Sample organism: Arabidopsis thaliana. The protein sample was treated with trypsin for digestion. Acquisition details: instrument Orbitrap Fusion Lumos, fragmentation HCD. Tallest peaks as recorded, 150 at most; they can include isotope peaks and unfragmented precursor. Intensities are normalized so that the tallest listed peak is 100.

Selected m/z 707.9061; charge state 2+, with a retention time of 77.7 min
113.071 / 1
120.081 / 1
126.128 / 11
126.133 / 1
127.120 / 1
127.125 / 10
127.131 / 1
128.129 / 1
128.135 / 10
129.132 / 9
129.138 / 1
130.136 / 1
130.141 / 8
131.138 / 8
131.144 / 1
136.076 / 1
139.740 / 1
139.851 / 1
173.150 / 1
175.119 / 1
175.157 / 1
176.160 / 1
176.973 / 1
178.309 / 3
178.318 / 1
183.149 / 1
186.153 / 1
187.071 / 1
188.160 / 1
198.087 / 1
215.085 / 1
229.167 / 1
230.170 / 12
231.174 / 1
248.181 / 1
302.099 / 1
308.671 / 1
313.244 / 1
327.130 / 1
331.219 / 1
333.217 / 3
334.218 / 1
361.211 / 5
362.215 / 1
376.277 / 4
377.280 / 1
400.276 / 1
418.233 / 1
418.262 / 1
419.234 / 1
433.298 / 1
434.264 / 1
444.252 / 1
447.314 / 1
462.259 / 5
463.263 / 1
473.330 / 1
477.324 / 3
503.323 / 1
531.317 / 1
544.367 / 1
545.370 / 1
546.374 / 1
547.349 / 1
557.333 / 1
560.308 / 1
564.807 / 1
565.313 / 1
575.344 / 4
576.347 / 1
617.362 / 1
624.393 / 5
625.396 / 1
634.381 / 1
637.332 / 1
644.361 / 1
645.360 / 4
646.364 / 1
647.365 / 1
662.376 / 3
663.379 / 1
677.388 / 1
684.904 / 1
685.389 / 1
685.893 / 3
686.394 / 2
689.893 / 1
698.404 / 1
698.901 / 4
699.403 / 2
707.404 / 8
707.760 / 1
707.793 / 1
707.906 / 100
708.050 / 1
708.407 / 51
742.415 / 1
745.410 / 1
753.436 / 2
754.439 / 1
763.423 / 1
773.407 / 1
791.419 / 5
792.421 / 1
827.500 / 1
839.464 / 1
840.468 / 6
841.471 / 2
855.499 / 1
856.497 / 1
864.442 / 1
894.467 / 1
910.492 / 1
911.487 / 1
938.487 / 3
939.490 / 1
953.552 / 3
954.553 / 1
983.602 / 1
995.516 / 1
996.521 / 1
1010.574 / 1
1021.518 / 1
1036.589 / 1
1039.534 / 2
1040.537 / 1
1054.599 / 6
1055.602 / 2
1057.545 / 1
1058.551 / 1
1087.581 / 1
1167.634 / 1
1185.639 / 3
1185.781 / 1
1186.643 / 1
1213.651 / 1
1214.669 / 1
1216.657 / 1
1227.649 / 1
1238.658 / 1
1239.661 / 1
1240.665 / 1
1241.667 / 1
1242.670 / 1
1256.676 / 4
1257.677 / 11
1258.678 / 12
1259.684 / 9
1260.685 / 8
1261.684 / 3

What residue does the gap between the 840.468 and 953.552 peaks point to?
Between the peaks lies a gap of 113.084, matching leucine or isoleucine (L/I), for which the residue mass is 113.084.

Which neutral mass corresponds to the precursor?
1413.798 Da, the result of (m/z minus 1.00728) times 2.

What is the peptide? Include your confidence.
[+229.1629]-MTLSEFTK[+229.1629]
Probability correct: 0.99

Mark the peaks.
| m/z | ion |
|---|---|
| 376.28 | y1 |
| 477.32 | y2 |
| 624.39 | y3 |
| 753.44 | y4 |
| 840.47 | y5 |
| 953.55 | y6 |
| 1054.60 | y7 |
| 361.21 | b1 |
| 462.26 | b2 |
| 575.34 | b3 |
| 662.38 | b4 |
| 791.42 | b5 |
| 938.49 | b6 |
| 1039.53 | b7 |
| 1036.59 | y7-H2O |
| 444.25 | b2-H2O |
| 557.33 | b3-H2O |
| 644.36 | b4-H2O |
| 773.41 | b5-H2O |
| 1021.52 | b7-H2O |
| 333.22 | a1 |
| 434.26 | a2 |
| 547.35 | a3 |
| 634.38 | a4 |
| 763.42 | a5 |
| 910.49 | a6 |
| 698.90 | parent-H2O²⁺ |
| 707.91 | parent²⁺ |
| 120.08 | Imm-F |
| 230.17 | tag ion |
| 126.13 | reporter |
| 126.13 | reporter |
| 127.12 | reporter |
| 127.13 | reporter |
| 127.13 | reporter |
| 128.13 | reporter |
| 128.14 | reporter |
| 129.13 | reporter |
| 129.14 | reporter |
| 130.14 | reporter |
| 130.14 | reporter |
| 131.14 | reporter |
| 131.14 | reporter |
| 231.17 | tag ion 13C |
| 334.22 | a1 13C |
| 362.22 | b1 13C |
| 377.28 | y1 13C |
| 463.26 | b2 13C |
| 576.35 | b3 13C |
| 625.40 | y3 13C |
| 663.38 | b4 13C |
| 699.40 | parent-H2O²⁺ 13C |
| 708.41 | parent²⁺ 13C |
| 754.44 | y4 13C |
| 792.42 | b5 13C |
| 841.47 | y5 13C |
| 911.49 | a6 13C |
| 939.49 | b6 13C |
| 954.55 | y6 13C |
| 1040.54 | b7 13C |
| 1055.60 | y7 13C |